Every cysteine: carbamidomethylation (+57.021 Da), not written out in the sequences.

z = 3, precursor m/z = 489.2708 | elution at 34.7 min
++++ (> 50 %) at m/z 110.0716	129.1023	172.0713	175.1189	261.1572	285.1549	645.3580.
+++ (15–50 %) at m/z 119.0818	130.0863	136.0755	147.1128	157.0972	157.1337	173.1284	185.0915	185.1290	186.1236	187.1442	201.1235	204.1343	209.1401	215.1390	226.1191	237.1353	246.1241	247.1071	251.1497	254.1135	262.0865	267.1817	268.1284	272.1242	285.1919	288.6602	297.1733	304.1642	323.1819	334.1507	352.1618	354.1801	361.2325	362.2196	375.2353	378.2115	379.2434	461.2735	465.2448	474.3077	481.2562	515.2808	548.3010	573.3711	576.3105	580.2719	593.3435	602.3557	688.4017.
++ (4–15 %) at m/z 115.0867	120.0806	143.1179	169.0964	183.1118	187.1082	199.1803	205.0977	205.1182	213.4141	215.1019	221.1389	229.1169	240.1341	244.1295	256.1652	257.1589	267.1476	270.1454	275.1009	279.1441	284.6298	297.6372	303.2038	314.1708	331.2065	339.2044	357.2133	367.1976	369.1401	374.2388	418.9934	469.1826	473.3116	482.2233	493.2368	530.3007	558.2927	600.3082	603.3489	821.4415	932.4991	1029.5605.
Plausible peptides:
1) KIHVDIDPSSINK 99%
Modifications: none; Molecular formula: C64H108N18O21; Calculated mass: 1464.7936 Da; Mass error: -2.1 ppm; Share of listed intensity explained: 38%; Measured neutral mass: 1464.791 Da; Residues whose order the peaks leave open: K1-H3, V4-D5, I6-D7
Assignments: 129.10 (y1-H2O+), 110.07 (imm. H), 645.36 (y6+), 261.16 (y2+), 593.34 (b5+), 288.66 (b5-NH3++), 548.30 (y5+), 352.16 (internal HVD), 147.11 (y1+), 254.11 (internal PSS-H2O), 688.40 (b6-H2O+), 130.09 (y1-NH3+), 297.17 (b5++), 461.27 (y4+), 272.12 (internal PSS), 576.31 (b5-NH3+), 323.18 (y6++), 379.24 (b3+), 465.24 (internal IHVD), 362.22 (b3-NH3+), 361.23 (b3-H2O+), 374.24 (y3+), 244.13 (y2-NH3+), 357.21 (y3-NH3+), 821.44 (b7+), 530.30 (y5-H2O+), 314.17 (y6-H2O++)

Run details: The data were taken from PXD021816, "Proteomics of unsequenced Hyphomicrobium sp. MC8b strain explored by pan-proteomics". The material is from Hyphomicrobium sp. MC8b. The sample: strain: MC8b; material: cells; medium: mineral minimal medium; time: exponential phase; genome: PRJEB40967. Digest: trypsin. Instrument: Q Exactive HF.